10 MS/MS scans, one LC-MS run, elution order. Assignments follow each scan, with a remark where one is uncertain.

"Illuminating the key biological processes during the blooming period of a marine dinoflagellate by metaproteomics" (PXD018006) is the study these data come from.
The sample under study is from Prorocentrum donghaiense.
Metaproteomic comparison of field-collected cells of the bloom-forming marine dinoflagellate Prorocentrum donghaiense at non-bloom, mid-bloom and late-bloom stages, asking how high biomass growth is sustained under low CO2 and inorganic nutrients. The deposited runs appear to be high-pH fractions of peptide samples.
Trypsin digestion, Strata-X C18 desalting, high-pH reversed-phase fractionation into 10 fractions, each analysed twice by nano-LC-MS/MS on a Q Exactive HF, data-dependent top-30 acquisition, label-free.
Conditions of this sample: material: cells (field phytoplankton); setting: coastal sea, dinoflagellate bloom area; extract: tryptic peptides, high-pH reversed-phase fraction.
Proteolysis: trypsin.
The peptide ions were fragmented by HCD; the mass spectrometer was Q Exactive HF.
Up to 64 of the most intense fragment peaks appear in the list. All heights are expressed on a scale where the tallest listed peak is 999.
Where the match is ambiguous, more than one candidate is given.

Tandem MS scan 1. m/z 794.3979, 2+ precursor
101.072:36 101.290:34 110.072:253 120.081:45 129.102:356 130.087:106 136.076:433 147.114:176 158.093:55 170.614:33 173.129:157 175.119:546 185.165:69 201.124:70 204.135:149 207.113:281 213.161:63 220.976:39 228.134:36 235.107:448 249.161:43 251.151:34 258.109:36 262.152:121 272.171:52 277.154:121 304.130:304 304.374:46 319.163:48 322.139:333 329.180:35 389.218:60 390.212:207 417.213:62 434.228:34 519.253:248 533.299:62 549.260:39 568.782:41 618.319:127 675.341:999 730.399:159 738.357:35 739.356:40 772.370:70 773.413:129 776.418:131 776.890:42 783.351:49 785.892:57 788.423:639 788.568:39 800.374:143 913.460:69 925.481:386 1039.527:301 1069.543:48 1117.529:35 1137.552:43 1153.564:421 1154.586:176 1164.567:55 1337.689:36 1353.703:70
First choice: unknown

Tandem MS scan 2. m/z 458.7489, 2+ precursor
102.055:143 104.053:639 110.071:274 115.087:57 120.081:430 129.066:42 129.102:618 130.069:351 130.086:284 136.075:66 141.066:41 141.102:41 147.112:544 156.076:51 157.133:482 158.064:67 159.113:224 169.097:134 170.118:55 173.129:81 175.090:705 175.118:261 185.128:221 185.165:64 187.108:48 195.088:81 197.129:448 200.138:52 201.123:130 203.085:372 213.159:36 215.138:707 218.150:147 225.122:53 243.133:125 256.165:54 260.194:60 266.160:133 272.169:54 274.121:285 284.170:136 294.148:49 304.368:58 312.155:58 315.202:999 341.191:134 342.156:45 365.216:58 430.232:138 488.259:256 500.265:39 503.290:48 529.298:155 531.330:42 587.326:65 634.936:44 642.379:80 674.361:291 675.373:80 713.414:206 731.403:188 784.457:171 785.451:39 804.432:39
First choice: MAALVDPAK via the M+1 peak (fairly confident, 90%)
Assigned peaks: 104.05 [imm. M], 129.10 [y1-H2O+], 130.09 [y1-NH3+], 141.10 [internal PA-CO], 147.11 [y1+], 157.13 [internal AL-CO], 169.10 [internal PA], 175.09 [a2+], 185.13 [internal AL], 185.17 [internal LV-CO], 200.14 [y2-H2O+], 201.12 [y2-NH3+], 203.09 [b2+], 213.16 [internal LV], 218.15 [y2+], 256.17 [internal AAL], 274.12 [b3+], 312.16 [internal VDP], 315.20 [y3+], 430.23 [y4+], 529.30 [y5+], 642.38 [y6+], 713.41 [y7+], 784.46 [y8+]

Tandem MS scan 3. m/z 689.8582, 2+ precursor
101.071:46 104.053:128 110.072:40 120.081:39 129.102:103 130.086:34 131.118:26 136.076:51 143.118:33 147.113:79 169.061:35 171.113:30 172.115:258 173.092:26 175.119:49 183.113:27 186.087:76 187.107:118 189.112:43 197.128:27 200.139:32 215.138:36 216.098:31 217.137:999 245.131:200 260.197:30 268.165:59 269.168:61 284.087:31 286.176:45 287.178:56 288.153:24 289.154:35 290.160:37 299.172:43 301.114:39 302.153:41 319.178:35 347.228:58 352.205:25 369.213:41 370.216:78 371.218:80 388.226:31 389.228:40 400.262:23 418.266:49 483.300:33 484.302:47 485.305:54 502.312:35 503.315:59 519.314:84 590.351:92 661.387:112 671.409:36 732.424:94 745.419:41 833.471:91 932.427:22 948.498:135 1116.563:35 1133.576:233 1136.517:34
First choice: MIGQDTAAATASLK via the M+1 peak (confident, 99%)
Assigned peaks: 101.07 [imm. Q], 104.05 [imm. M], 129.10 [y1-H2O+], 130.09 [y1-NH3+], 143.12 [internal IG-CO], 147.11 [y1+], 171.11 [internal IG], 173.09 [internal TA], 186.09 [internal GQ], 217.14 [a2+], 245.13 [b2+], 260.20 [y2+], 299.17 [internal IGQ], 301.11 [internal GQD], 302.15 [b3+], 347.23 [y3+], 418.27 [y4+], 519.31 [y5+], 590.35 [y6+], 661.39 [y7+], 732.42 [y8+], 833.47 [y9+], 948.50 [y10+], 1133.58 [y12+]

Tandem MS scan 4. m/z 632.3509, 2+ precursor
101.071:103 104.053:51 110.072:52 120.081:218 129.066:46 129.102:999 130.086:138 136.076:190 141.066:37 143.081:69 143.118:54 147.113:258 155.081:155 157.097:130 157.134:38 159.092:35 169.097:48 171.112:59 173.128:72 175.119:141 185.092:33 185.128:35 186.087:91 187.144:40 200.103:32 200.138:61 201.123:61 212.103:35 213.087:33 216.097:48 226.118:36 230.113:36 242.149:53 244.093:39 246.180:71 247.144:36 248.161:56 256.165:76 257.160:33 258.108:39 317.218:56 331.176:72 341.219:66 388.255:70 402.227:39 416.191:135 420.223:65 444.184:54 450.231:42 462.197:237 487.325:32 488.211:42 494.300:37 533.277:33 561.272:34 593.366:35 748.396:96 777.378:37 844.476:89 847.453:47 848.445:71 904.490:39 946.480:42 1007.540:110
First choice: not identified

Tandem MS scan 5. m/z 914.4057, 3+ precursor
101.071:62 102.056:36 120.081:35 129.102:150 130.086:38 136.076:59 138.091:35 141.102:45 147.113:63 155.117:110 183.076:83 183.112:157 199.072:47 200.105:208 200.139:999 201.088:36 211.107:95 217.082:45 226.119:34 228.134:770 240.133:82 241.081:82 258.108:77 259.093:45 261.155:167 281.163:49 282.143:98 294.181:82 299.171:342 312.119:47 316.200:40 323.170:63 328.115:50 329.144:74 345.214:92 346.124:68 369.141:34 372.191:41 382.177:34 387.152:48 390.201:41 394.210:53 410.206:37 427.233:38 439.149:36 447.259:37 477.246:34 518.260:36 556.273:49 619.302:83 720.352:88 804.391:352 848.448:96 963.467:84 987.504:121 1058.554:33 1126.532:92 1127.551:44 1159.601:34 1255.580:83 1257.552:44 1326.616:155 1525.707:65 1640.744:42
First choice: NLAQEESEEADSQAEYD[Methyl]KATQENK (doubtful, 15%); else NLAQEESEEADSQAE[Methyl]YDKATQENK (doubtful, 10%); else NLAQEESEEADSQAEYDK[Methyl]ATQENK (doubtful, 10%); else something else (leaning, 65%)
Assigned peaks under the best match: 101.07 [imm. Q], 102.06 [imm. E], 129.10 [y1-H2O+], 130.09 [y1-NH3+], 136.08 [imm. Y], 147.11 [y1+], 183.08 [internal EA-H2O], 199.07 [internal ES-H2O], 200.14 [a2+], 201.09 [internal EA], 211.11 [b2-NH3+], 217.08 [internal ES], 228.13 [b2+], 241.08 [internal EE-H2O], 258.11 [internal QE], 259.09 [internal EE], 261.16 [y2+], 281.16 [b3-H2O+], 282.14 [b3-NH3+], 299.17 [b3+], 328.12 [internal EES-H2O], 329.14 [internal AQE], 346.12 [internal EES], 369.14 [internal QEE-H2O], 372.19 [y3-H2O+], 387.15 [internal QEE], 390.20 [y3+], 410.21 [b4-NH3+], 427.23 [b4+], 518.26 [y4+], 556.27 [b5+], 619.30 [y5+], 1257.55 [y22++], 1525.71 [y13+], 1640.74 [y14+]

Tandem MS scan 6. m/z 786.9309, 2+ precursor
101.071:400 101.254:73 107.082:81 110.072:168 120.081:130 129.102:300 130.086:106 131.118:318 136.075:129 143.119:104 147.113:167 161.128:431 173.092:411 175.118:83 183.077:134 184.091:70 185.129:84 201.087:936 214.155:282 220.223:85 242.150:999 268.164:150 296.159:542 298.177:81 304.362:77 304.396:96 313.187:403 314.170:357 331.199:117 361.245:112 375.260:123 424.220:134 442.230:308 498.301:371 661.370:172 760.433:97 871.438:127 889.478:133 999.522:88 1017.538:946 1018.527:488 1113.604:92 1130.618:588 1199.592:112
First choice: EALQIGAEVYHTLK via the M+1 peak (confident, 99%)
Assigned peaks: 101.07 [imm. Q], 110.07 [imm. H], 129.10 [y1-H2O+], 130.09 [y1-NH3+], 136.08 [imm. Y], 147.11 [y1+], 173.09 [a2+], 183.08 [b2-H2O+], 185.13 [internal AL], 201.09 [b2+], 214.16 [internal LQ-CO], 242.15 [internal LQ], 296.16 [b3-H2O+], 313.19 [internal ALQ], 314.17 [b3+], 361.25 [y3+], 424.22 [b4-H2O+], 442.23 [b4+], 498.30 [y4+], 661.37 [y5+], 760.43 [y6+], 889.48 [y7+], 999.52 [y9-H2O+], 1017.54 [y9+], 1113.60 [y10-NH3+], 1130.62 [y10+]

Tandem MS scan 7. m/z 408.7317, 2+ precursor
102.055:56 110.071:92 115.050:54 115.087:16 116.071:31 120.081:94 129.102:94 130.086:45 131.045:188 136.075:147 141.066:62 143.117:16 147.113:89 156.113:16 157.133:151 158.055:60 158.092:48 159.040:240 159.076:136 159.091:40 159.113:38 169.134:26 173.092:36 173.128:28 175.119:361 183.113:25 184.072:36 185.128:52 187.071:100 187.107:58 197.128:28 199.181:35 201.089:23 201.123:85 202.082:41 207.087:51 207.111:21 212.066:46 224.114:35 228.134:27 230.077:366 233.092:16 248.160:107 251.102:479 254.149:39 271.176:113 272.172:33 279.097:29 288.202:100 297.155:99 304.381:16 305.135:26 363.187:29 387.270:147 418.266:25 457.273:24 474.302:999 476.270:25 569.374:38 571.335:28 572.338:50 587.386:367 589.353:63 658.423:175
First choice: [Carbamyl]-DALSVLR (fairly confident, 85%); else something else (doubtful, 15%)
Assigned peaks: 131.05 [a1+], 157.13 [internal AL-CO], 158.09 [y1-NH3+], 159.04 [b1+], 159.11 [internal SV-CO], 173.13 [internal LS-CO], 175.12 [y1+], 183.11 [internal LS-H2O], 185.13 [internal AL], 187.11 [internal SV], 201.12 [internal LS], 202.08 [a2+], 212.07 [b2-H2O+], 230.08 [b2+], 271.18 [y2-NH3+], 288.20 [y2+], 387.27 [y3+], 457.27 [y4-NH3+], 474.30 [y4+], 569.37 [y5-H2O+], 587.39 [y5+], 658.42 [y6+]

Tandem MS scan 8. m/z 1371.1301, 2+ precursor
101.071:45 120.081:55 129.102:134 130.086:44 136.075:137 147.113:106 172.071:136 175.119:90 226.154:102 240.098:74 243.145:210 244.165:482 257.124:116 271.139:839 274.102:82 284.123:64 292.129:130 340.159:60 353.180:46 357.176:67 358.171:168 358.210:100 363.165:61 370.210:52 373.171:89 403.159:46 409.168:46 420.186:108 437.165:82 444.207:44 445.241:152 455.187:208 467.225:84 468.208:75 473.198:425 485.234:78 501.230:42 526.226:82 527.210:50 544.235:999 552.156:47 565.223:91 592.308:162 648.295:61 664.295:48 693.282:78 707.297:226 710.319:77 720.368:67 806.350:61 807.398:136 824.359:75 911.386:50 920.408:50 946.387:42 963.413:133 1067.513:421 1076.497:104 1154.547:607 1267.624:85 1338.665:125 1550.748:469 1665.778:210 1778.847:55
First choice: [Carbamyl]-GAVSDAYQQIDPDAISPYSQFSNPK (fairly confident, 90%)
Assigned peaks: 101.07 [imm. Q], 120.08 [imm. F], 129.10 [y1-H2O+], 130.09 [y1-NH3+], 136.08 [imm. Y], 147.11 [y1+], 172.07 [b2+], 226.15 [y2-H2O+], 243.15 [a3+], 244.17 [y2+], 257.12 [internal QQ], 271.14 [b3+], 274.10 [internal SDA], 284.12 [internal PDA], 292.13 [internal YQ], 340.16 [b4-H2O+], 357.18 [internal QID], 358.17 [b4+], 358.21 [y3+], 363.17 [internal AYQ], 370.21 [internal QQI], 373.17 [internal AVSD], 420.19 [internal YQQ], 437.17 [internal SDAY], 445.24 [y4+], 455.19 [b5-H2O+], 473.20 [b5+], 485.23 [internal QQID], 526.23 [b6-H2O+], 544.24 [b6+], 592.31 [y5+], 707.30 [b7+], 720.37 [y6+], 807.40 [y7+], 946.39 [b9-NH3+], 963.41 [b9+], 1067.51 [y9+], 1076.50 [b10+], 1154.55 [y10+], 1267.62 [y11+], 1338.67 [y12+], 1550.75 [y14+], 1665.78 [y15+], 1778.85 [y16+]

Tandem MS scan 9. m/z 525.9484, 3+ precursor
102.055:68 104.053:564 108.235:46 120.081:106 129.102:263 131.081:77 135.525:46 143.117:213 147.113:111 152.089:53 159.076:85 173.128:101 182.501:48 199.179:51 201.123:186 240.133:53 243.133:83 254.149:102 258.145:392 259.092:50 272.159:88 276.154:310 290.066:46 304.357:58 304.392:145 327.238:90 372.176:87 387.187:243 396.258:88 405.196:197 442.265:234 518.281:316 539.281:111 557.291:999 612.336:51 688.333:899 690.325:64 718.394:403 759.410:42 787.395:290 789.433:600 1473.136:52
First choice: K[Methyl]AIDDMVASLLEEK (fairly confident, 85%); else something else (doubtful, 15%)
Assigned peaks: 102.06 [imm. E], 104.05 [imm. M], 129.10 [y1-H2O+], 131.08 [internal AS-CO], 147.11 [y1+], 159.08 [internal AS], 173.13 [internal SL-CO], 201.12 [internal SL], 243.13 [internal LE], 254.15 [internal ASL-H2O], 258.15 [y2-H2O+], 259.09 [internal EE], 272.16 [internal ASL], 276.15 [y2+], 327.24 [b3+], 372.18 [internal LEE], 387.19 [y3-H2O+], 405.20 [y3+], 442.27 [b4+], 518.28 [y4+], 539.28 [b5-H2O+], 557.29 [b5+], 688.33 [b6+], 718.39 [y6+], 759.41 [a7+], 787.40 [b7+], 789.43 [y7+]

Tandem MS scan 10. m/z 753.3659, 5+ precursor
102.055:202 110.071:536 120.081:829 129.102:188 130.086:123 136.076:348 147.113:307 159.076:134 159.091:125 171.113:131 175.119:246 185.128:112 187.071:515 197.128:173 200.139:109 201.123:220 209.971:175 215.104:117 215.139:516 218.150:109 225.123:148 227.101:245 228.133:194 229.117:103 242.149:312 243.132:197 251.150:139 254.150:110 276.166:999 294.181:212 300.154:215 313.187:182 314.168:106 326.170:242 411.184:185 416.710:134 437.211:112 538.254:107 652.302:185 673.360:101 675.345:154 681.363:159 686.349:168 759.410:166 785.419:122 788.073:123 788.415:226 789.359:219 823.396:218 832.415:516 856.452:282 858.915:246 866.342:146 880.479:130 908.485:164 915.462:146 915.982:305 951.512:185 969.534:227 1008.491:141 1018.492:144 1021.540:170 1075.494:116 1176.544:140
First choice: EMAAHAEGSPSALN[Deamidated]IVFPEVYLASVTGADPSEDTKR via the M+2 peak (tentative, 55%); else EMAAHAEGSPSALNIVFPEVYLASVTGADPSEDTKR via the M+3 peak (doubtful, 5%); else something else (tentative, 40%)
Assigned peaks under the best match: 102.06 [a1+], 110.07 [imm. H], 120.08 [imm. F], 136.08 [imm. Y], 175.12 [y1+], 300.15 [internal ALN[Deamidated]], 326.17 [internal PEV], 416.71 [y7++], 538.25 [y10++], 673.36 [internal PEVYLA], 832.42 [y7+], 866.34 [b9-H2O+], 1018.49 [y9+], 1075.49 [y10+], 1176.54 [y11+]